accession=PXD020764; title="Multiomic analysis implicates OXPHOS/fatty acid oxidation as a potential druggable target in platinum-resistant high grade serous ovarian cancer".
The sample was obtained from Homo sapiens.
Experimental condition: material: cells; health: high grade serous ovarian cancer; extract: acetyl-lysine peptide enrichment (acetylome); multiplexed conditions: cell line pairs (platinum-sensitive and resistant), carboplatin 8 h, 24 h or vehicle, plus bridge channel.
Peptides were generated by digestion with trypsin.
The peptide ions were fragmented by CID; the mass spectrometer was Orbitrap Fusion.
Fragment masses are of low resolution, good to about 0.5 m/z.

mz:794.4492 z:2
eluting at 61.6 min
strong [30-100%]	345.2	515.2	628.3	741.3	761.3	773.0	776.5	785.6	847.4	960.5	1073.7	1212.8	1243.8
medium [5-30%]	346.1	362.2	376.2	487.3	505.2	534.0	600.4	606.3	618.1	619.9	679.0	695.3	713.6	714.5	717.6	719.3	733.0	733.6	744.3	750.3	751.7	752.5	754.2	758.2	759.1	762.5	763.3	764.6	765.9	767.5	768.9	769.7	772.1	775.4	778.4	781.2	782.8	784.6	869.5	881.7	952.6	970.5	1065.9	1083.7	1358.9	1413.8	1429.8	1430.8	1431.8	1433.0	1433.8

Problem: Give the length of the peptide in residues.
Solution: Residues: 12.

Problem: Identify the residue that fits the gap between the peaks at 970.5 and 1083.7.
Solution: The gap amounts to 113.2; the matching residue is leucine or isoleucine (L/I) at residue mass 113.1.

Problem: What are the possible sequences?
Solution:
* [TMT6plex]-DK[Acetyl]ILGATIENSR	near certain, 99%

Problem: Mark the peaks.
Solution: y3 376.2, y4 505.2, y6 719.3, y8 847.4, y9 960.5, y10 1073.7, y11 1243.8, b1 345.2, b2 515.2, b3 628.3, b4 741.3, b6 869.5, b7 970.5, b8 1083.7, b9 1212.8, b11 1413.8, b7-18 952.6, a2 487.3, a3 600.4, a4 713.6, parent-18(2+) 785.6

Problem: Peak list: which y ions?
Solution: y3, y4, y6, y8, y9, y10 and y11.

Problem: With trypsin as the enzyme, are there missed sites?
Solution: No missed sites.

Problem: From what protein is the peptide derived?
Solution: Keratin, type I cytoskeletal 19 (KRT19, P08727), residues 139 to 150.